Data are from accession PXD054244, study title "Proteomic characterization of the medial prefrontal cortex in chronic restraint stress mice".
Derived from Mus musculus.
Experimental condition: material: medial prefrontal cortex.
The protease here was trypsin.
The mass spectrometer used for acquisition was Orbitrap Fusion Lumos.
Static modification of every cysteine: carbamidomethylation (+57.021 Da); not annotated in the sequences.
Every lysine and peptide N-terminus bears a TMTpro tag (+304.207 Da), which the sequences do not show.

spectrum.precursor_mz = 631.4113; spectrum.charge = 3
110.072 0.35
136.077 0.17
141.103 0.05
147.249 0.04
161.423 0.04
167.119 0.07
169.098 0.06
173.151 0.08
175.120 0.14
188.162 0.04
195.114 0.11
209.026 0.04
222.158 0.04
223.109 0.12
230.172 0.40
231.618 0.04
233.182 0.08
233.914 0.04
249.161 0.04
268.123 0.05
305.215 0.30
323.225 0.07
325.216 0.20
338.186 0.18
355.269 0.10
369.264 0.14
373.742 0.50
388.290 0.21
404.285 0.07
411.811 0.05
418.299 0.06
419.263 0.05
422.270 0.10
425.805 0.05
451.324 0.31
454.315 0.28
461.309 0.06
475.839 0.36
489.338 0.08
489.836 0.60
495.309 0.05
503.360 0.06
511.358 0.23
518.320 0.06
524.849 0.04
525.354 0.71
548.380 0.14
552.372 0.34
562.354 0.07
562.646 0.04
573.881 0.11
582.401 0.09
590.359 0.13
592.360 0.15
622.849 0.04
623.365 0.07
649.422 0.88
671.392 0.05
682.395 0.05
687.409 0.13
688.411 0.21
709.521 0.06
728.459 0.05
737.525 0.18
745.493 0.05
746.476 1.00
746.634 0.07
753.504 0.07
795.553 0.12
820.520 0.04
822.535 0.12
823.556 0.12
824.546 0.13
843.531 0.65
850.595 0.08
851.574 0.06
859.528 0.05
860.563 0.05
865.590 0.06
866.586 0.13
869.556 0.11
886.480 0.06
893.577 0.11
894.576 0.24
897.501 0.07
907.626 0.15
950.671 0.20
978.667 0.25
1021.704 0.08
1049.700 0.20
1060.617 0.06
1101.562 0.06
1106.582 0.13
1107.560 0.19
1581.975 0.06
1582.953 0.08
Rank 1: KLGAAPPPTK
Confidence in the match: 99%
PTMs: only the fixed ones
Error: +2.3 ppm
Intensity explained: 52%
Cleavages seen: 9 of 9
Taxon: Mus musculus
Precursor neutral mass: 1891.212 Da
Labelled peaks:
m/z 141.103: int. AP-CO
m/z 167.119: int. PP-CO
m/z 169.098: int. AP
m/z 195.114: int. PP
m/z 305.215: tag ion
m/z 325.216: y3^2
m/z 369.264: b1^2
m/z 373.742: y4^2
m/z 422.270: y5^2
m/z 425.805: b2^2
m/z 451.324: y1
m/z 454.315: b3^2
m/z 489.836: b4^2
m/z 525.354: b5^2
m/z 552.372: y2
m/z 573.881: b6^2
m/z 649.422: y3
m/z 709.521: a1
m/z 728.459: y4-H2O
m/z 737.525: b1
m/z 746.476: y4
m/z 843.531: y5
m/z 907.626: b3
m/z 950.671: a4
m/z 978.667: b4
m/z 1021.704: a5
m/z 1049.700: b5